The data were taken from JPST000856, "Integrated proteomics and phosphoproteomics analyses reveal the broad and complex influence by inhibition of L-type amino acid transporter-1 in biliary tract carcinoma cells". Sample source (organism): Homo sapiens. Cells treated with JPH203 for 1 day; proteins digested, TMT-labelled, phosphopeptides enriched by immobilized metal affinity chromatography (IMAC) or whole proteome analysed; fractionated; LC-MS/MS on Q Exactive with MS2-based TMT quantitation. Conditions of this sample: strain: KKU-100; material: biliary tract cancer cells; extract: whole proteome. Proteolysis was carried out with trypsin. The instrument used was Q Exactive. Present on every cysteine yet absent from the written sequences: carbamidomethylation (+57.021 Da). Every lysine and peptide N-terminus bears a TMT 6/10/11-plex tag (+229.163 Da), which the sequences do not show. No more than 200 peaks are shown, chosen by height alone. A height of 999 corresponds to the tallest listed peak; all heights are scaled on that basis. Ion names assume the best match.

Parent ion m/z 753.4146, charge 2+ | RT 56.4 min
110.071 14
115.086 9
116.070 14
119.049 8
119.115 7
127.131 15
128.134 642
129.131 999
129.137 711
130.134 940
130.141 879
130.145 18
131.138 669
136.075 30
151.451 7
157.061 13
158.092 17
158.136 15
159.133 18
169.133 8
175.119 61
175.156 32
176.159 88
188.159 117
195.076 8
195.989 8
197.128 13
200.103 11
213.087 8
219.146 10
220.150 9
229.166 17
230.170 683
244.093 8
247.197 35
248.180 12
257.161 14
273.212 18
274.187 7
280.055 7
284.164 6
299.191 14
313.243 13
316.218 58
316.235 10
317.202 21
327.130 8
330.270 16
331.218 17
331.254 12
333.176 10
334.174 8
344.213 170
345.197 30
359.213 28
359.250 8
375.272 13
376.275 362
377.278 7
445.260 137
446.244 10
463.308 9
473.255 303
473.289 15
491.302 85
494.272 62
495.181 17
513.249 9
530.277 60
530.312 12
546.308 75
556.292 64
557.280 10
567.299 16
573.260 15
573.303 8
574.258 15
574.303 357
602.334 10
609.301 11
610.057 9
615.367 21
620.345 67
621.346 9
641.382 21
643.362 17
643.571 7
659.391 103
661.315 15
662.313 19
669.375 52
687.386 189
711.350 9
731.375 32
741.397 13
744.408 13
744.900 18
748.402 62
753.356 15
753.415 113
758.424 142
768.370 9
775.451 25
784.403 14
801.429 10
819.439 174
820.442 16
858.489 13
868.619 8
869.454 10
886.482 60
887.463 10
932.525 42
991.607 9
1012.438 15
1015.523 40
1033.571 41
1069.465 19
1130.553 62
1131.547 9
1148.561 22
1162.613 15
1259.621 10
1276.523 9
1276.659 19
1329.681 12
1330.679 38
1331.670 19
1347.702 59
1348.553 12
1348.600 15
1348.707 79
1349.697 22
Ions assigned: 376.28 [y1]; 491.30 [y2]; 620.35 [y3]; 748.40 [y4]; 819.44 [y5]; 932.53 [y6]; 1033.57 [y7]; 1162.61 [y8]; 344.21 [b1]; 473.26 [b2]; 574.30 [b3]; 687.39 [b4]; 758.42 [b5]; 886.48 [b6]; 1015.52 [b7]; 1130.55 [b8]; 359.25 [y1-NH3]; 473.29 [y2-H2O]; 602.33 [y3-H2O]; 731.38 [y4-NH3]; 801.43 [y5-H2O]; 573.30 [y8-NH3(2+)]; 556.29 [b3-H2O]; 557.28 [b3-NH3]; 669.38 [b4-H2O]; 741.40 [b5-NH3]; 869.45 [b6-NH3]; 316.22 [a1]; 445.26 [a2]; 546.31 [a3]; 659.39 [a4]; 858.49 [a6]; 744.41 [parent-H2O(2+)]; 744.90 [parent-NH3(2+)]; 753.42 [parent(2+)]; 200.10 [int AQ]; 230.17 [intact tag]; 127.13 [reporter ion]; 128.13 [reporter ion]; 129.13 [reporter ion]; 129.14 [reporter ion]; 130.13 [reporter ion]; 130.14 [reporter ion]; 130.15 [reporter ion]; 131.14 [reporter ion]; 377.28 [y1 iso1]; 621.35 [y3 iso1]; 820.44 [y5 iso1]; 1131.55 [b8 iso1]
Top hit: NETIAQEDK
Probability: 0.99
PTMs: only the fixed ones
Formula: C58[13C]8H110N14[15N]2O23
Monoisotopic mass: 1504.8139 Da
Precursor mass error: +0.5 ppm
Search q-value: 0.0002
From protein: Nuclear pore complex protein Nup133 (NUP133, Q8WUM0)
Protein positions: 510-518
Residues the ladder does not order: none
Apparently also in the isolation window: SYSSGGEDGYVR/2 at m/z 753.36, with 175.12 [y1]; 274.19 [y2]; 494.27 [y4]; 567.30 [b3]; 609.30 [y5]; 711.35 [b5]; 768.37 [b6]; 1012.44 [b8]; 1069.47 [b9]